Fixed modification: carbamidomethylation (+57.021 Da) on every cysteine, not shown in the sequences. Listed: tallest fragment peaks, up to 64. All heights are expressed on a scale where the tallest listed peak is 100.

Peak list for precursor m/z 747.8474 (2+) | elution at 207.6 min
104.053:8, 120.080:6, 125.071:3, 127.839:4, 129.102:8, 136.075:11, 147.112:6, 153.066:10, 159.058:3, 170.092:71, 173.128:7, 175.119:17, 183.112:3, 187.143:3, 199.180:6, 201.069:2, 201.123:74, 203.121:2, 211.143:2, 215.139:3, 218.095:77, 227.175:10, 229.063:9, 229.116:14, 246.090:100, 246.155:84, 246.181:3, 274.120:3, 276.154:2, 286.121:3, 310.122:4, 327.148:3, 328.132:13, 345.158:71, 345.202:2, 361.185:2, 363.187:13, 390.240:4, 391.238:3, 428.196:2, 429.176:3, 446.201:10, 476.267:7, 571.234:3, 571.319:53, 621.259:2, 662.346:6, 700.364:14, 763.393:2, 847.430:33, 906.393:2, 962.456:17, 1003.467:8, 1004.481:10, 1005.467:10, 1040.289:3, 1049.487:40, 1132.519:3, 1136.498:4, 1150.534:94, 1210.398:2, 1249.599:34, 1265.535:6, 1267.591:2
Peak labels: y1 +R 175.119; y2 +A 246.155; y3 +D 361.185; y5 +PL 571.319; y6 +E 700.364; y7 +F 847.430; y8 +D 962.456; y9 +S 1049.487; y10 +T 1150.534; y11 +V 1249.599; b2 +NM 246.090; b3 +V 345.158; b4 +T 446.201; y10-H2O 1132.519; b2-NH3 229.063; b3-H2O 327.148; b3-NH3 328.132; b4-H2O 428.196; b4-NH3 429.176; a2 218.095; int(VT-CO) 173.128; int(VT-H2O) 183.112; int(VT) 201.123; int(PL) 211.143; int(LD) 229.116; Imm-M 104.053; Imm-F 120.080
Leading candidate: NMVTSDFEPLDAR
Reliability: very high, 99%
Modifications: none
Elemental formula: C63H99N17O23S
Theoretical neutral mass: 1493.6820 Da
Intensity explained: 76%
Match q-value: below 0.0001
Protein match: Aminopeptidase (TRIADDRAFT_36517, B3S7T8)
Protein positions: 127-139
Observed mass: 1493.680 Da
Residues the ladder does not order: N1-M2, P9-L10

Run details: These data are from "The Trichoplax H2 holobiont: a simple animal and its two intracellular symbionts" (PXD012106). Species sampled: Trichoplax sp. H2. Experimental condition: material: whole animals. Proteolysis: trypsin. Which instrument and fragmentation? Q Exactive and HCD.